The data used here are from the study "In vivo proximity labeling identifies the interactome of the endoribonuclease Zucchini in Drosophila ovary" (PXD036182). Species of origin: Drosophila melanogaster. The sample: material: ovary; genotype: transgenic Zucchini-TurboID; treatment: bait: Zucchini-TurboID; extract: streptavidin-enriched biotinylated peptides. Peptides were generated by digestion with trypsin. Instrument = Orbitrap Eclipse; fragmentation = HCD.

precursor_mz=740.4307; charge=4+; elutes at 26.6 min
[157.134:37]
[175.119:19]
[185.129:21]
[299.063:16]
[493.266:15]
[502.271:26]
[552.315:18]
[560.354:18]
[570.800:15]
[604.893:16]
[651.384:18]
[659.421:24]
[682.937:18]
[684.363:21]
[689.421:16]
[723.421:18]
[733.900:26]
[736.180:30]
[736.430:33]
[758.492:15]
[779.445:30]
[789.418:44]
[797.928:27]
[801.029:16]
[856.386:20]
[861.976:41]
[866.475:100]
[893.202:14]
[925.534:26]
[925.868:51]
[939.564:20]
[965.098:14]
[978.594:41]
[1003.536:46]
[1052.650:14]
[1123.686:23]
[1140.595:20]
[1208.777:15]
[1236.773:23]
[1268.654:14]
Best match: ALIELREKGLIKQVVQHHSQVIYTR
Reliability: 99%
Modified residues: none | Calculated monoisotopic mass: 2957.6927 Da | Error: +0.3 ppm | Share of listed intensity explained: 78% | Cleavages seen: 14 of 24 | Residues whose order the peaks leave open: A1-L2, I3-L10, I22-T24
Ions assigned:
a2	157.134
y1	175.119
b2	185.129
y8-H2O²⁺	493.266
y8²⁺	502.271
y4	552.315
y9²⁺	570.800
y5	651.384
b12²⁺	682.937
y11²⁺	684.363
y12²⁺	733.900
prec-NH3⁴⁺	736.180
prec-NH3⁴⁺ M+1	736.430
y6	779.445
y13-NH3²⁺	789.418
y13²⁺	797.928
y14²⁺	861.976
y7	866.475
y23³⁺	925.534
y23³⁺ M+1	925.868
b17²⁺	978.594
y8	1003.536
b10	1123.686
y9	1140.595
a11	1208.777
b11	1236.773
y10	1268.654